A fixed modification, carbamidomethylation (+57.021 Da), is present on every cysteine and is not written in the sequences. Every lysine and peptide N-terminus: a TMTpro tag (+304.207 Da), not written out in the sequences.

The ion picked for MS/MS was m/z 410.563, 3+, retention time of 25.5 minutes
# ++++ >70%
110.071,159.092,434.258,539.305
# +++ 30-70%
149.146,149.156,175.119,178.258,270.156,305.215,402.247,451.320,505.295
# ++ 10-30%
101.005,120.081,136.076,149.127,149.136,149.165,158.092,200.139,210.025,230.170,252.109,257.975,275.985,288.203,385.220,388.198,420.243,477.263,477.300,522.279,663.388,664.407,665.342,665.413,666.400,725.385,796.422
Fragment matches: y1+ 175.119; y2+ 288.203; y3+ 402.247; y4+ 539.305; y4++ 270.156; y5+ 725.385; y6+ 796.422; b1+ 434.258; b2+ 505.295; y1-NH3+ 158.092; y3-NH3+ 385.220; y4-NH3+ 522.279; a2+ 477.300; HN internal 252.109; imm. H 110.071; imm. W 159.092; intact tag 305.215
Candidates, best first:
* EAWHNLR | confident
PTMs: only the fixed ones; Theoretical neutral mass: 1228.6637 Da; Bond coverage: 6 of 6; Source protein: Nebulin-related-anchoring protein (Nrap, Q80XB4); Protein positions: 1271-1277; Measured neutral mass: 1228.667 Da

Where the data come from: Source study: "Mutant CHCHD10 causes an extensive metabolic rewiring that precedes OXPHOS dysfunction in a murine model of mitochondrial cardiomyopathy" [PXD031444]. Sample source (organism): Mus musculus. Sample details: material: heart. Protease for the digest: trypsin. Spectra were recorded on Orbitrap Fusion Lumos using HCD fragmentation.